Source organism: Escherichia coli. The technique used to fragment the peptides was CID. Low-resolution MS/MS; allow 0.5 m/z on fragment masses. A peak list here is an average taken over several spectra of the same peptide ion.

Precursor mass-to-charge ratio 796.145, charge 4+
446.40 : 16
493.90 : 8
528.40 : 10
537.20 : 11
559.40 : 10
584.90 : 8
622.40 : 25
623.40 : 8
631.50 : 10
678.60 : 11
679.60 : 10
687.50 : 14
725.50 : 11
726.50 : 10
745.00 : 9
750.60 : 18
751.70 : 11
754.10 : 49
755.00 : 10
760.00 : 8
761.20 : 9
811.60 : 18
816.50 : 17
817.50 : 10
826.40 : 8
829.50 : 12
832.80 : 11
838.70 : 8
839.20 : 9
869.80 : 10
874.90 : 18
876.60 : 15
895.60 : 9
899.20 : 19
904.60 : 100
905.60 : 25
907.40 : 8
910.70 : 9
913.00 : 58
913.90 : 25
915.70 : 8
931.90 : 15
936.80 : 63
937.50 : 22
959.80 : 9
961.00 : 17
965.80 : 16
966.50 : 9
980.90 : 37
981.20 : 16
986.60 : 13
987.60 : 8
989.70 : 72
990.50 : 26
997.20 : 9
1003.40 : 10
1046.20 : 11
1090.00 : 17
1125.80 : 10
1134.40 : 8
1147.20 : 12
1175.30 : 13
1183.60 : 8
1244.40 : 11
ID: QIM[Oxidation]VYTHDSIGLGEDGPTHQAVEQLASLR, probability 0.99
Matched intensity: 51%
Cleavages seen: 14 of 28
From protein: Transketolase 2 (tktB, P33570)
Peak annotations: 446.40 [y4] | 559.40 [y5] | 687.50 [y6] | 816.50 [y7] | 986.60 [y9] | 754.10 [y14(2+)] | 811.60 [y15(2+)] | 904.60 [y17(2+)] | 961.00 [y18(2+)] | 989.70 [y19(2+)] | 1046.20 [y20(2+)] | 1147.20 [y22(2+)] | 631.50 [b11(2+)] | 1134.40 [b21(2+)] | 1183.60 [b22(2+)] | 913.00 [b25(3+)] | 936.80 [b26(3+)] | 915.70 [y8 or b17(2+)] | 980.90 [y27(3+) or y19-H2O(2+)] | 817.50 [y7 13C] | 987.60 [y9 13C]